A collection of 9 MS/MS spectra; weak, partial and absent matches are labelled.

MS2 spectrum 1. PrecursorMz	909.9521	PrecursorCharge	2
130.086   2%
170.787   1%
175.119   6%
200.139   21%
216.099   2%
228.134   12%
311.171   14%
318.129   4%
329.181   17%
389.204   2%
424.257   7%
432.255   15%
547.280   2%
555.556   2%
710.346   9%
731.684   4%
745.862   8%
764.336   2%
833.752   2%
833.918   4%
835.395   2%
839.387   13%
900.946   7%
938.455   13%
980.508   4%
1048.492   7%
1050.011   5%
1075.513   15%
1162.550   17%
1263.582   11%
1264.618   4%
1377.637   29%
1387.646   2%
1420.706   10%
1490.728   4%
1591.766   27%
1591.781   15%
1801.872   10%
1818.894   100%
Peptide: [Carbamidomethyl]-GITINTSHVEYDSAVR
Confidence: fair, 65%
Other possibilities: something else (speculative, 35%)
Fragment assignments: 175.119 is y1; 432.255 is y4; 547.280 is y5; 710.346 is y6; 839.387 is y7; 938.455 is y8; 1075.513 is y9; 1162.550 is y10; 1263.582 is y11; 1377.637 is y12; 1490.728 is y13; 745.862 is y13++; 1591.766 is y14; 228.134 is b2; 329.181 is b3; 980.508 is b9; 1387.646 is b12; 311.171 is b3-H2O; 424.257 is b4-H2O; 200.139 is a2; 900.946 is precursor-H2O++; 1818.894 is precursor; 216.099 is internal NT

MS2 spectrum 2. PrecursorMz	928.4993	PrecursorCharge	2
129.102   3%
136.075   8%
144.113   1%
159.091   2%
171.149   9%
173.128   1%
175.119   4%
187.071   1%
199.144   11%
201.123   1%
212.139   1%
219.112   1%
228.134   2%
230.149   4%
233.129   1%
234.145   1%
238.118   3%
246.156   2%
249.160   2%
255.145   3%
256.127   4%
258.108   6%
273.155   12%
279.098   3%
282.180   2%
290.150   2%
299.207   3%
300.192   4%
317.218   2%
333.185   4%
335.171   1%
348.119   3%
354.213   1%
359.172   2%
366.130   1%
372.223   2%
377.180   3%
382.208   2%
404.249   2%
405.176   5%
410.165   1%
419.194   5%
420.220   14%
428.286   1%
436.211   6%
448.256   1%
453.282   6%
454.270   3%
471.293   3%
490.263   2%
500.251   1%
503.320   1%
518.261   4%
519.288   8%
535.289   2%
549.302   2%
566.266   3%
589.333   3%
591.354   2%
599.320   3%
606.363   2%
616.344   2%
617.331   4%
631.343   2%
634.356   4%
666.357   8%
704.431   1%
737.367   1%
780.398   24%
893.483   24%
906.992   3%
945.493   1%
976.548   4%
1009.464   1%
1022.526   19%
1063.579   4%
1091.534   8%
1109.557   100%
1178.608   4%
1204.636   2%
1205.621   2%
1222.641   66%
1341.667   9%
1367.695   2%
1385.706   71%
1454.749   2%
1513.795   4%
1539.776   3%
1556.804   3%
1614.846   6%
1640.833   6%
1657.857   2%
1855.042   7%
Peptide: VVTK[Carbamyl]YISEINFVSSAR
Confidence: good, 90%
Precursor mass error: +0.0 ppm
Bond coverage: 14 of 15
Fragment assignments: 175.119 is y1; 246.156 is y2; 333.185 is y3; 420.220 is y4; 519.288 is y5; 666.357 is y6; 780.398 is y7; 893.483 is y8; 1022.526 is y9; 1109.557 is y10; 1222.641 is y11; 1385.706 is y12; 1556.804 is y13; 1657.857 is y14; 199.144 is b2; 300.192 is b3; 471.293 is b4; 634.356 is b5; 1204.636 is y11-H2O; 1205.621 is y11-NH3; 1367.695 is y12-H2O; 1539.776 is y13-NH3; 1640.833 is y14-NH3; 282.180 is b3-H2O; 453.282 is b4-H2O; 454.270 is b4-NH3; 616.344 is b5-H2O; 617.331 is b5-NH3; 171.149 is a2; 606.363 is a5; 173.128 is internal VT-CO; 201.123 is internal VT; 228.134 is internal IN; 255.145 is internal TK[Carbamyl]-H2O; 273.155 is internal TK[Carbamyl]; 335.171 is internal K[Carbamyl]Y; 354.213 is internal VTK[Carbamyl]-H2O; 372.223 is internal VTK[Carbamyl]; 448.256 is internal K[Carbamyl]YI; 535.289 is internal VTK[Carbamyl]Y; 549.302 is internal TK[Carbamyl]YI; 136.075 is imm. Y

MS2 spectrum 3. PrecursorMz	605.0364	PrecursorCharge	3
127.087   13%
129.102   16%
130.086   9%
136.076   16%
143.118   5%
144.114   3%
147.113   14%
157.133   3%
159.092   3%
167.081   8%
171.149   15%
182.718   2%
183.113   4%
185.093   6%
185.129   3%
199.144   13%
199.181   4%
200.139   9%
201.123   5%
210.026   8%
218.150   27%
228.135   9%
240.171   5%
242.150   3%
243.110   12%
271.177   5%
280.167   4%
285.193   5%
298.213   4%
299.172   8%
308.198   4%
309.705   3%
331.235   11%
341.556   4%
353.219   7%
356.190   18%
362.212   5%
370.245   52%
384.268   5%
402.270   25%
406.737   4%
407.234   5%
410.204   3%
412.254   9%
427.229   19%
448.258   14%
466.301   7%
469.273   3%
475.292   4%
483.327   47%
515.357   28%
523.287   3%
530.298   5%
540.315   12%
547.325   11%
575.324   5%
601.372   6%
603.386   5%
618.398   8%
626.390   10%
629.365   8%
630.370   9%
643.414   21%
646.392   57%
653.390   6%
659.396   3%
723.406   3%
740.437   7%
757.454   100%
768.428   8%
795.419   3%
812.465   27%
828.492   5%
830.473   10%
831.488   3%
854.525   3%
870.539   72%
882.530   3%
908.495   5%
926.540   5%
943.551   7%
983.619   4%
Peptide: [Carbamyl]-VVKLYPSILNQIAIAK
Confidence: tentative, 50%
Other possibilities: VVK[Carbamyl]LYPSILNQIAIAK (tentative, 40%)
These differ only in where the modification sits.
Fragment assignments for the first candidate: 147.113 is y1; 218.150 is y2; 331.235 is y3; 402.270 is y4; 515.357 is y5; 643.414 is y6; 757.454 is y7; 870.539 is y8; 983.619 is y9; 242.150 is b2; 370.245 is b3; 483.327 is b4; 646.392 is b5; 830.473 is b7; 943.551 is b8; 129.102 is y1-H2O; 130.086 is y1-NH3; 200.139 is y2-H2O; 201.123 is y2-NH3; 626.390 is y6-NH3; 740.437 is y7-NH3; 353.219 is b3-NH3; 466.301 is b4-NH3; 629.365 is b5-NH3; 812.465 is b7-H2O; 406.737 is b7-H2O++; 407.234 is b7-NH3++; 926.540 is b8-NH3; 618.398 is a5; 157.133 is internal IA-CO; 167.081 is internal PS-H2O; 185.093 is internal PS; 185.129 is internal IA; 228.135 is internal LN; 243.110 is internal NQ; 298.213 is internal IAI; 356.190 is internal LNQ; 427.229 is internal NQIA; 469.273 is internal ILNQ; 136.076 is imm. Y

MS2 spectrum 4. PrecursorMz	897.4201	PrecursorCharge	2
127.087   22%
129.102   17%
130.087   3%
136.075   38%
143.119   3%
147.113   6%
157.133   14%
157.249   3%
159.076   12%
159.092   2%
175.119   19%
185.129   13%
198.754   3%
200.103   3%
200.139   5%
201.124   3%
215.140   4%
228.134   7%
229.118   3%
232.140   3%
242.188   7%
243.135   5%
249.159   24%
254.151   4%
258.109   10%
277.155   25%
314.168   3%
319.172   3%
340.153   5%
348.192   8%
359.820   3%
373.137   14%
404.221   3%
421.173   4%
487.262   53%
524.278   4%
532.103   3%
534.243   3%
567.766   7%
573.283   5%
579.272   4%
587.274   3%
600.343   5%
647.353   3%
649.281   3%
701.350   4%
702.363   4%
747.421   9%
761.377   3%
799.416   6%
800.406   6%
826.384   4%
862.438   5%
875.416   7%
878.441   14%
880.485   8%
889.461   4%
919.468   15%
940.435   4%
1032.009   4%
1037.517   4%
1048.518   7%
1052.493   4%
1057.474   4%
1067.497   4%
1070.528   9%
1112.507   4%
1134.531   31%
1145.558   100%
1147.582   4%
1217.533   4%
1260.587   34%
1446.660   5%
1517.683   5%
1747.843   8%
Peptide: LYAE[Carbamidomethyl]DPEGDFLPASGR
Confidence: good, 90%
Precursor mass error: -0.6 ppm
Bond coverage: 13 of 15
Fragment assignments: 175.119 is y1; 232.140 is y2; 319.172 is y3; 487.262 is y5; 600.343 is y6; 747.421 is y7; 862.438 is y8; 919.468 is y9; 1048.518 is y10; 1145.558 is y11; 573.283 is y11++; 1260.587 is y12; 1446.660 is y13; 1517.683 is y14; 277.155 is b2; 348.192 is b3; 649.281 is b5; 249.159 is a2; 159.076 is internal AS; 258.109 is internal AE[Carbamidomethyl]; 373.137 is internal AE[Carbamidomethyl]D; 421.173 is internal YAE[Carbamidomethyl]; 136.075 is imm. Y

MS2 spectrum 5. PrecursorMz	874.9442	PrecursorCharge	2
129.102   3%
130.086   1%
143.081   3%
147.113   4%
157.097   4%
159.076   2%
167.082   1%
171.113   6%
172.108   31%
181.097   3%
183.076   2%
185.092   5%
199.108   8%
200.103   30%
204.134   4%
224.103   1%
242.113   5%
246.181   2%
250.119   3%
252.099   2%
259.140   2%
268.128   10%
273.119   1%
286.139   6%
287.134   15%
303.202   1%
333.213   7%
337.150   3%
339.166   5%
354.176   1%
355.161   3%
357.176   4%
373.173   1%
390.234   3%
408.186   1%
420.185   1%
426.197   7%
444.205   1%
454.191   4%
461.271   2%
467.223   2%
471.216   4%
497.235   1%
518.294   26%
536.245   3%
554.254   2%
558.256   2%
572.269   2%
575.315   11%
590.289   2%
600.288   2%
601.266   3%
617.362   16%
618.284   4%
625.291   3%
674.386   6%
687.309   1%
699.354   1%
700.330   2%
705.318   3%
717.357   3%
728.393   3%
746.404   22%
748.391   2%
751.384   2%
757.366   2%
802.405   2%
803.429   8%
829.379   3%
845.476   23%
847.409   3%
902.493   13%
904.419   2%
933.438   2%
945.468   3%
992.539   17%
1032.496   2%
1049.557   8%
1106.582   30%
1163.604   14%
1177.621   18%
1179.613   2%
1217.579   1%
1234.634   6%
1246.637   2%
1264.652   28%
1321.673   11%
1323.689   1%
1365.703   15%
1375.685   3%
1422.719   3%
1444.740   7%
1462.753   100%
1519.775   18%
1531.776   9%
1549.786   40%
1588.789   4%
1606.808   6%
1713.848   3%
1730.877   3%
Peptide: [Carbamidomethyl]-AASPTSANFVEVGQSVK
Confidence: fair, 70%
Other possibilities: something else (speculative, 30%)
Fragment assignments: 147.113 is y1; 246.181 is y2; 333.213 is y3; 461.271 is y4; 518.294 is y5; 617.362 is y6; 746.404 is y7; 845.476 is y8; 992.539 is y9; 1106.582 is y10; 1177.621 is y11; 1264.652 is y12; 1365.703 is y13; 1462.753 is y14; 1549.786 is y15; 200.103 is b2; 287.134 is b3; 572.269 is b6; 904.419 is b9; 129.102 is y1-H2O; 130.086 is y1-NH3; 728.393 is y7-H2O; 1246.637 is y12-H2O; 1444.740 is y14-H2O; 1531.776 is y15-H2O; 802.405 is y16-NH3++; 467.223 is b5-H2O; 554.254 is b6-H2O; 625.291 is b7-H2O; 172.108 is a2; 259.140 is a3; 157.097 is internal VG; 159.076 is internal AS; 167.082 is internal SP-H2O; 171.113 is internal PT-CO; 181.097 is internal PT-H2O; 185.092 is internal SP; 199.108 is internal PT; 268.128 is internal SPT-H2O; 273.119 is internal SAN; 286.139 is internal SPT; 357.176 is internal ASPT; 373.173 is internal SPTS; 420.185 is internal SANF; 471.216 is internal PTSAN; 618.284 is internal PTSANF

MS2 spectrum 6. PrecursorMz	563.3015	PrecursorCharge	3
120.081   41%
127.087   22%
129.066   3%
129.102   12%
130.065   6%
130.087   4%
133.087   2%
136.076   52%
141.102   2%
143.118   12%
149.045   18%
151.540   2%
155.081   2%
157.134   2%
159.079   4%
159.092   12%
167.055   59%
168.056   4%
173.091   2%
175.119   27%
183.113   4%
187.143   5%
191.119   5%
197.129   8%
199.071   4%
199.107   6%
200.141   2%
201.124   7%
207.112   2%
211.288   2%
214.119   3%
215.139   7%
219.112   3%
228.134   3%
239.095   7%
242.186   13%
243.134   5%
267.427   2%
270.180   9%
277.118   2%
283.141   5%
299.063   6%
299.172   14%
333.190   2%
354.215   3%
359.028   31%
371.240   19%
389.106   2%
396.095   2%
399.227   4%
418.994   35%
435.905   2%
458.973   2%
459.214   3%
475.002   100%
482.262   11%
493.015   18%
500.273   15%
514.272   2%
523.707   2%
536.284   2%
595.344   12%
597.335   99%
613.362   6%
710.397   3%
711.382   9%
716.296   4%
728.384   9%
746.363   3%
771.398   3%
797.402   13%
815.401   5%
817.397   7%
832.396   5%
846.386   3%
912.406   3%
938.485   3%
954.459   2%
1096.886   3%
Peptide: [Carbamidomethyl]-LVETLDSYIPEPVR
Confidence: fair, 75%
Other possibilities: something else (speculative, 25%)
Fragment assignments: 175.119 is y1; 371.240 is y3; 597.335 is y5; 299.172 is y5++; 270.180 is b2; 399.227 is b3; 500.273 is b4; 613.362 is b5; 728.384 is b6; 354.215 is y3-NH3; 482.262 is b4-H2O; 595.344 is b5-H2O; 797.402 is b7-H2O; 143.118 is a1; 242.186 is a2; 136.076 is imm. Y

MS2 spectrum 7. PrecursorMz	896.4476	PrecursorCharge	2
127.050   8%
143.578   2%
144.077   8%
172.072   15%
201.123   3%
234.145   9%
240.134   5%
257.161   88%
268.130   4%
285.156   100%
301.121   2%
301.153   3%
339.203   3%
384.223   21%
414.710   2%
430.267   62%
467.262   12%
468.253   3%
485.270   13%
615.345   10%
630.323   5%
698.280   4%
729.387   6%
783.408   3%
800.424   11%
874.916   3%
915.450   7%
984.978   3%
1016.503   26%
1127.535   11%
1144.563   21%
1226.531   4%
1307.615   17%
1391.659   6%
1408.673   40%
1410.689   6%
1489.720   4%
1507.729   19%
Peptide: [Carbamidomethyl]-NLVTYQTDANGQPVSK
Confidence: good, 85%
Other possibilities: something else (speculative, 15%)
Precursor mass error: +0.4 ppm
Bond coverage: 12 of 15
Fragment assignments: 234.145 is y2; 430.267 is y4; 615.345 is y6; 729.387 is y7; 800.424 is y8; 915.450 is y9; 1016.503 is y10; 1144.563 is y11; 1307.615 is y12; 1408.673 is y13; 1507.729 is y14; 172.072 is b1; 285.156 is b2; 384.223 is b3; 485.270 is b4; 783.408 is y8-NH3; 1127.535 is y11-NH3; 1391.659 is y13-NH3; 1489.720 is y14-H2O; 268.130 is b2-NH3; 467.262 is b4-H2O; 630.323 is b5-H2O; 144.077 is a1; 257.161 is a2; 201.123 is internal VT

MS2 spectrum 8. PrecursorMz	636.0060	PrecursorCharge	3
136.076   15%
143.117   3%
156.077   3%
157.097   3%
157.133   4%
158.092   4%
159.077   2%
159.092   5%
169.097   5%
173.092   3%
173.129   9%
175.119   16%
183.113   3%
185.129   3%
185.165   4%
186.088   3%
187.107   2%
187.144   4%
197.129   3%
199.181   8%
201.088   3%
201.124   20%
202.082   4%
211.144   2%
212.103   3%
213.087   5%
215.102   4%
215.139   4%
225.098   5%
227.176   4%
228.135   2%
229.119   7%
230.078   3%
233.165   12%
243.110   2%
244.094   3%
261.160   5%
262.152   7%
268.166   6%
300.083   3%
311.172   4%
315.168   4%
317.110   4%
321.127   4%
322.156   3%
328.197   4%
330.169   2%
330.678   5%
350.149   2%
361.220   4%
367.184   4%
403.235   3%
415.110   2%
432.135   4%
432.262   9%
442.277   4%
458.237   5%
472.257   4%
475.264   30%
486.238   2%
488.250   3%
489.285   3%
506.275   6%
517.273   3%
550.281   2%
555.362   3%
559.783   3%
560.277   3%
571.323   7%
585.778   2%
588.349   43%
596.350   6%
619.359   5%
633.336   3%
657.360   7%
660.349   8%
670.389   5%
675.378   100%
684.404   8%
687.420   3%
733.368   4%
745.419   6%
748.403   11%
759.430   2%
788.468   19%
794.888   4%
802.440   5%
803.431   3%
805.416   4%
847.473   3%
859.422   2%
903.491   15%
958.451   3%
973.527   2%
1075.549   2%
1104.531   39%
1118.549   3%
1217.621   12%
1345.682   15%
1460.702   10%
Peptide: FIK[Carbamyl]GVVDSNDLSLNVSR
Confidence: good, 90%
Precursor mass error: +0.3 ppm
Bond coverage: 13 of 16
Fragment assignments: 175.119 is y1; 262.152 is y2; 361.220 is y3; 475.264 is y4; 675.378 is y6; 788.468 is y7; 903.491 is y8; 261.160 is b2; 432.262 is b3; 489.285 is b4; 588.349 is b5; 687.420 is b6; 802.440 is b7; 1118.549 is b10; 559.783 is b10++; 158.092 is y1-NH3; 458.237 is y4-NH3; 657.360 is y6-H2O; 472.257 is b4-NH3; 571.323 is b5-NH3; 670.389 is b6-NH3; 233.165 is a2; 157.097 is internal GV; 169.097 is internal VS-H2O; 173.129 is internal LS-CO; 183.113 is internal LS-H2O; 187.107 is internal VS; 201.124 is internal LS; 202.082 is internal SN; 215.102 is internal VD; 228.135 is internal LN; 229.119 is internal DL; 230.078 is internal ND; 315.168 is internal SLN; 317.110 is internal DSN; 328.197 is internal K[Carbamyl]GV; 432.135 is internal DSND

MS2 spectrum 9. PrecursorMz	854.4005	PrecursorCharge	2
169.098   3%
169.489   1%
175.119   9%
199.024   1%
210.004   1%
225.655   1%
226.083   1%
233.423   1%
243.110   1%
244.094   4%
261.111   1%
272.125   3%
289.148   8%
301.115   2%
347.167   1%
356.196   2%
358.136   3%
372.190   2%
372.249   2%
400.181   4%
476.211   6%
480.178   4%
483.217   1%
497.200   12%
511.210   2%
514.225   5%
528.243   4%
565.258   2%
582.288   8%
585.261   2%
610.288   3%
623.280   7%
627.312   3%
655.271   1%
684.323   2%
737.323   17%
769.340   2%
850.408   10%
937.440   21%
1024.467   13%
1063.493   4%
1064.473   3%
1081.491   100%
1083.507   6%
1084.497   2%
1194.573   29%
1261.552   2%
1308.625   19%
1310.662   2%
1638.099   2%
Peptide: VGDQNLGSSLNFED[Carbamidomethyl]R
Confidence: fair, 70%
Other possibilities: something else (speculative, 30%)
Fragment assignments: 175.119 is y1; 347.167 is y2; 476.211 is y3; 623.280 is y4; 737.323 is y5; 850.408 is y6; 937.440 is y7; 1024.467 is y8; 1081.491 is y9; 1194.573 is y10; 1308.625 is y11; 272.125 is b3; 400.181 is b4; 514.225 is b5; 627.312 is b6; 684.323 is b7; 1063.493 is y9-H2O; 1064.473 is y9-NH3; 497.200 is b5-NH3; 610.288 is b6-NH3; 372.190 is a4; 243.110 is internal QN; 244.094 is internal DQ; 301.115 is internal GDQ; 356.196 is internal QNL; 358.136 is internal DQN

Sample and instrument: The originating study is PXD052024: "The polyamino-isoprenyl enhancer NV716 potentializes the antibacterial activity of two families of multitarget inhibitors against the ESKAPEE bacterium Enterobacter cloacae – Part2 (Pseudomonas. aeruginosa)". The material is from Pseudomonas aeruginosa BWHPSA046. The protease used was trypsin. Run on Q Exactive Plus. Fragment peaks have been charge-reduced to 1+ wherever their charge could be determined.